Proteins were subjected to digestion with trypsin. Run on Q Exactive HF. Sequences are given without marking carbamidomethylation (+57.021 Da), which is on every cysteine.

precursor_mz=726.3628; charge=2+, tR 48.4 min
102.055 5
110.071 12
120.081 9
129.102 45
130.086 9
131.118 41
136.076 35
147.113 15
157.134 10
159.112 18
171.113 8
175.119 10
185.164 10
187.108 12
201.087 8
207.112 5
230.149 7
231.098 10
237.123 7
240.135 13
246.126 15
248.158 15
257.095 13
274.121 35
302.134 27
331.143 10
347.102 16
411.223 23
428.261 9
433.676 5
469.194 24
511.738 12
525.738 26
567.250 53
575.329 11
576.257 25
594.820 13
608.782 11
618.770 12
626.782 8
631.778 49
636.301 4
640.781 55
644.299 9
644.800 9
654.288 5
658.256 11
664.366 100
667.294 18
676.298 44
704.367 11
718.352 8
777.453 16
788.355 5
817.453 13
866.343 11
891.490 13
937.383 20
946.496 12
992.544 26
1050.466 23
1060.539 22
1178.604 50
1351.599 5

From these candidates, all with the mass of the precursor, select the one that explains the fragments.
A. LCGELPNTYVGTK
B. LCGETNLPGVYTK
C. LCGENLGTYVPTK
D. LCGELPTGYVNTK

Best fit: B

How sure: very strong, 99%
Peaks accounted for: 102.06 immonium E; 129.10 y_1-H2O; 130.09 y_1-NH3; 136.08 immonium Y; 147.11 y_1; 230.15 y_2-H2O; 246.13 a_2; 248.16 y_2; 274.12 b_2; 331.14 b_3; 347.10 int CGE; 411.22 y_3; 658.26 b_6-NH3; 664.37 y_6; 777.45 y_7; 788.36 b_7; 891.49 y_8; 992.54 y_9; 1178.60 y_11